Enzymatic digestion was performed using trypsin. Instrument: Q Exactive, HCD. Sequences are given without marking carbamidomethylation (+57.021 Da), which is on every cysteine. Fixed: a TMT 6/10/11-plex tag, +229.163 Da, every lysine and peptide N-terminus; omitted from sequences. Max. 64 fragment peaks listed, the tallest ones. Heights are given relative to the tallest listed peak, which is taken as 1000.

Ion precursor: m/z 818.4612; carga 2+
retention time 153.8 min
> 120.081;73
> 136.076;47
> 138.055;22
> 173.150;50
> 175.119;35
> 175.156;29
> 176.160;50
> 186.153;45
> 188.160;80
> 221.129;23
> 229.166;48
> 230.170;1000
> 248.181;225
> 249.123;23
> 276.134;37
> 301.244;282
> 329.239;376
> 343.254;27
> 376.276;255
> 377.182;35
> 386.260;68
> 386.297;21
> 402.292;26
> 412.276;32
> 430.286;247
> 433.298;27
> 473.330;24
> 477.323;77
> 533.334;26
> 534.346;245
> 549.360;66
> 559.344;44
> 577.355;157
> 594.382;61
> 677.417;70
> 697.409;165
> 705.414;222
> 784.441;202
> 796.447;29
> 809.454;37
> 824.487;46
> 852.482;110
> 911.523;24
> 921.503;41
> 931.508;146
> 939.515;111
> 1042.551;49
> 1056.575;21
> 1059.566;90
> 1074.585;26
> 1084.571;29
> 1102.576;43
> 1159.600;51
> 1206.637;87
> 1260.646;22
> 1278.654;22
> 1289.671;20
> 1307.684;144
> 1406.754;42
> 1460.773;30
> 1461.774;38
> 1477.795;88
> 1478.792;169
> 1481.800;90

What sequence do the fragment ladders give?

With a charge of 2+, the precursor at m/z 818.4612 amounts to 1634.908 Da as a neutral molecule.

Stepping through the y ions from the C-terminus, beginning from water plus a proton (19.018):
y1 376.276: +357.258 = K(+229.16)
y2 477.323: +101.047 = T
y3 534.346: +57.023 = G
y4 697.409: +163.063 = Y
y5 784.441: +87.032 = S
y6 931.508: +147.067 = F
y7 1059.566: +128.058 = Q
y8 1206.637: +147.071 = F
y9 1307.684: +101.047 = T
From the last y ion up to MH+: 328.23 = V with the terminal +229.16

In the b series, reading runs from the N-terminus and begins at a proton (1.007):
b1 329.239: +328.232 = V with the terminal +229.16
b2 430.286: +101.047 = T
b3 577.355: +147.069 = F
b4 705.414: +128.059 = Q
b5 852.482: +147.068 = F
b6 939.515: +87.033 = S
b7 1102.576: +163.061 = Y
b8 1159.600: +57.024 = G
b9 1260.646: +101.046 = T
What is left from the last b ion to MH+ less water: 357.26 = K(+229.16)

The sequence assigned to this spectrum is VTFQFSYGTK, and its computed mass is 1634.907 Da.

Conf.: very strong
Explained peaks: {"120.08": "immonium F", "136.08": "immonium Y", "221.13": "internal TF-28", "230.17": "tag ion", "249.12": "internal TF", "276.13": "internal FQ", "301.24": "a(1)", "329.24": "b(1)", "376.28": "y(1)", "377.18": "internal TFQ", "402.29": "a(2)", "412.28": "b(2)-18", "430.29": "b(2)", "477.32": "y(2)", "534.35": "y(3)", "549.36": "a(3)", "559.34": "b(3)-18", "577.36": "b(3)", "677.42": "a(4)", "697.41": "y(4)", "705.41": "b(4)", "784.44": "y(5)", "809.45": "parent-18^2", "824.49": "a(5)", "852.48": "b(5)", "911.52": "a(6)", "921.50": "b(6)-18", "931.51": "y(6)", "939.52": "b(6)", "1042.55": "y(7)-17", "1059.57": "y(7)", "1074.59": "a(7)", "1084.57": "b(7)-18", "1102.58": "b(7)", "1159.60": "b(8)", "1206.64": "y(8)", "1260.65": "b(9)", "1289.67": "y(9)-18", "1307.68": "y(9)"}